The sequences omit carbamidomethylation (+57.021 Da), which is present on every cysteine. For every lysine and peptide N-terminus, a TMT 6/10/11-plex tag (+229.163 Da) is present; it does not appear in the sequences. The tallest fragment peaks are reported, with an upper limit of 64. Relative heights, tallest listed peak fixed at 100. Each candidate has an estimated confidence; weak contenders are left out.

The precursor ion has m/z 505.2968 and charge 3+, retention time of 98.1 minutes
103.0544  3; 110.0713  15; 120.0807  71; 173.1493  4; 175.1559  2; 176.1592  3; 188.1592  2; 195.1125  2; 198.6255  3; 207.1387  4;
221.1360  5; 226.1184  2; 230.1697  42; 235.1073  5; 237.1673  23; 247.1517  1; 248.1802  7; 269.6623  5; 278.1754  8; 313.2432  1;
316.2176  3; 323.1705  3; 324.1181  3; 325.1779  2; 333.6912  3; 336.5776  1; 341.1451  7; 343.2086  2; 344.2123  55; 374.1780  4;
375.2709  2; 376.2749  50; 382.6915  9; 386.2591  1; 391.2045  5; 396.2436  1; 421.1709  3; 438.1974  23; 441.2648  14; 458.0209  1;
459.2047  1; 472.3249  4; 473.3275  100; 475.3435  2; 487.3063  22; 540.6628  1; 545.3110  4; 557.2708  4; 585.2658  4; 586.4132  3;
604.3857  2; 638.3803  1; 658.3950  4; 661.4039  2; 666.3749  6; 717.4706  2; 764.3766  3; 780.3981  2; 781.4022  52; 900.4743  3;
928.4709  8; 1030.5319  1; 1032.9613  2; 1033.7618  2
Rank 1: NPPQDFLPK
ID confidence: 0.99
Modifications: only the fixed ones
Molecular formula: C65[13C]8H114N14[15N]2O18
Calculated mass: 1512.8706 Da
Precursor error: -1.3 ppm
Intensity explained: 75%
Bonds covered: 7 of 8
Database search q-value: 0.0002
Protein match: MICOS complex subunit Mic27 (Apool, Q78IK4)
Residues: 106-114
Organism: Mus musculus
Observed mass: 1512.869 Da
Residues the ladder does not order: P3-Q4
Ion assignments: y2 at 473.3275, imm(F) at 120.0807, b1 at 344.2123, b5 at 781.4022, y1 at 376.2749, cleaved tag at 230.1697, y2++ at 237.1673, int(PPQD) at 438.1974, b2 at 441.2648, b6 at 928.4709, int(PQD) at 341.1451, b4 at 666.3749, int(PPQDF) at 585.2658, a6 at 900.4743, b5-NH3 at 764.3766, a1 at 316.2176, y3 at 586.4132, int(PPQ) at 323.1705, int(PQ) at 226.1184, int(PP) at 195.1125, a4 at 638.3803
Probable co-eluting peptide: VSELHLEVK [z=3] - y2 at 475.3435, b3 at 545.3110, y3 at 604.3857, b4 at 658.3950, y4 at 717.4706

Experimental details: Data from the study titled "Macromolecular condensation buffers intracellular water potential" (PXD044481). Organism of origin: Mus musculus. Sample details: material: primary lung fibroblasts; tmt channels: control, hypoosmotic, hyperosmotic, low temperature, high temperature (duplicates) mixed in one run. Enzyme used for proteolysis: trypsin. Precursors were fragmented using HCD; instrument: Q Exactive.